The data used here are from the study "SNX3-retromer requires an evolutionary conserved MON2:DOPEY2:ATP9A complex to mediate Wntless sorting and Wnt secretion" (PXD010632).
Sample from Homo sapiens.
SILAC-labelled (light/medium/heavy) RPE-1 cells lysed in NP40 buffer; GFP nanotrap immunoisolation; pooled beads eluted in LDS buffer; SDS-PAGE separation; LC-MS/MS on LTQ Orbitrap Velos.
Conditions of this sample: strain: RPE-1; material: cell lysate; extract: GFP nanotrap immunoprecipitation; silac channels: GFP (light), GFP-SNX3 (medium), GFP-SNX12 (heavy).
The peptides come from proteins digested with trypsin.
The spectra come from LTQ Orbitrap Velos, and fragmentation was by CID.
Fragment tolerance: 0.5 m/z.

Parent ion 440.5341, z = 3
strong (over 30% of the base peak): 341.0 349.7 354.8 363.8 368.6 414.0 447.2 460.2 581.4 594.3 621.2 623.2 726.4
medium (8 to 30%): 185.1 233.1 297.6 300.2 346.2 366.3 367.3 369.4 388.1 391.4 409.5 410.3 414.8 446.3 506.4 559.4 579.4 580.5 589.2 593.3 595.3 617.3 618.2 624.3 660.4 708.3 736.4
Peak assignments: y4 594.3 | y3 447.2 | b5(2+) 363.8 | b7(3+) 341.0 | b5 726.4 | y1 185.1 | y8(2+) 580.5 | y4 iso1 595.3 | b4 589.2 | b5-H2O 708.3 | y5(2+) 366.3 | y4(2+) 297.6 | y2 300.2 | b8-H2O(2+) 559.4 | a3 446.3
What it could be:
#1 C[Carbamidomethyl]FR[Label:13C(6)15N(4)]DHFFDR[Label:13C(6)15N(4)]	high
Molecular formula: C46[13C]12H78N10[15N]8O15S
Monoisotopic mass: 1318.5780 Da
Intensity explained: 41%
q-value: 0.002
From protein: Asparagine--tRNA ligase, cytoplasmic (NARS1, O43776)
Position in protein: 255-263
Taxon: Homo sapiens